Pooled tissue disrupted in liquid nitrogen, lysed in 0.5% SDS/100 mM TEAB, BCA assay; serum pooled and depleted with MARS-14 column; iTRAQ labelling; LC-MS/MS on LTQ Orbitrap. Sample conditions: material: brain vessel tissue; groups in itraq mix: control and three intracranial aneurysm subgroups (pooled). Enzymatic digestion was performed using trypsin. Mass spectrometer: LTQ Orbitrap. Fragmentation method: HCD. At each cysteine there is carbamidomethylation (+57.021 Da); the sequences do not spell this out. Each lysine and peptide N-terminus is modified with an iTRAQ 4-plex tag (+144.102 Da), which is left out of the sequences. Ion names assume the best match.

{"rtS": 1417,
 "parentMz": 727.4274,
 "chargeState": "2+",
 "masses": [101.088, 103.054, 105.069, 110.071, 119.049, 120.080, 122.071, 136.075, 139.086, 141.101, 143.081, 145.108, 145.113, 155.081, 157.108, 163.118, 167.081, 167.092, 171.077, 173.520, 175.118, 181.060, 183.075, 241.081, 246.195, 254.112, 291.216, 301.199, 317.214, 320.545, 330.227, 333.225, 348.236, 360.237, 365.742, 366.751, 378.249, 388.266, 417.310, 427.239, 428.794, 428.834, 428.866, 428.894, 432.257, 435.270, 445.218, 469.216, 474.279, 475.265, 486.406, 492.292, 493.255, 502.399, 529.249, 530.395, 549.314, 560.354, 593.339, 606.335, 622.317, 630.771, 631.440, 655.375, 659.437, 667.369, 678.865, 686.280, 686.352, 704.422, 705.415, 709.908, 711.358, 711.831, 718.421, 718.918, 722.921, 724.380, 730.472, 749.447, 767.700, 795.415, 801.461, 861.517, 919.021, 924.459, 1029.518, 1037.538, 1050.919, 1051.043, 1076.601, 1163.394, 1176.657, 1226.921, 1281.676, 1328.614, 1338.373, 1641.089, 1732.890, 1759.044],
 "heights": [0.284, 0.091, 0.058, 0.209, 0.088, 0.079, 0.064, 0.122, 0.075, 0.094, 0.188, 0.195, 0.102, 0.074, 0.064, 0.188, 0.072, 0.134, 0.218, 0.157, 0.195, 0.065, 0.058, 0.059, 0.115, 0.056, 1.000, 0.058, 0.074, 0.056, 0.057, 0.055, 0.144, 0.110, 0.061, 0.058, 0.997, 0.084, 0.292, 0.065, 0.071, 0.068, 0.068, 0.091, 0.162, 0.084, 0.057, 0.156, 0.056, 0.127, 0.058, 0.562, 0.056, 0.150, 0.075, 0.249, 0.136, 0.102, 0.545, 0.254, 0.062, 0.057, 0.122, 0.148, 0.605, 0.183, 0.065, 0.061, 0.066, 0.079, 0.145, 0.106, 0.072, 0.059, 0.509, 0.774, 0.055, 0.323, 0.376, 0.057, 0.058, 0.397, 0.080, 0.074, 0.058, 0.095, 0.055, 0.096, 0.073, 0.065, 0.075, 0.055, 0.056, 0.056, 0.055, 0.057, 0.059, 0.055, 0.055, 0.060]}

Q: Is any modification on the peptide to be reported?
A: No.

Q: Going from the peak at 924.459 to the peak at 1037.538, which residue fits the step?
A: It works out to 113.079, which fits leucine or isoleucine (L/I) (residue mass 113.084).

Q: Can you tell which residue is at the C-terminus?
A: K, that is, lysine.

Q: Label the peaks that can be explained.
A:
291.216 y(1) +K
378.249 y(2) +S
492.292 y(3) +N
593.339 y(4) +T
724.380 y(5) +M
795.415 y(6) +A
924.459 y(7) +E
1037.538 y(8) +L
417.310 b(1) +K
530.395 b(2) +L
659.437 b(3) +E
730.472 b(4) +A
365.742 b(4)++
861.517 b(5) +M
1076.601 b(7) +TN
360.237 y(2)-H2O
474.279 y(3)-H2O
475.265 y(3)-NH3
502.399 a(2)
631.440 a(3)
718.421 parent-H2O++
718.918 parent-NH3++
145.108 whole tag

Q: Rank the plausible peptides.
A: KLEAMTNSK - high

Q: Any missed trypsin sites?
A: Total missed: 1 (after K1).

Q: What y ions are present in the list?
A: y1, y2, y3, y4, y5, y6, y7 and y8.

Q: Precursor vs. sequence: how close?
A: The calculated m/z equals 727.4241; accordingly, the error equals +4.6 ppm.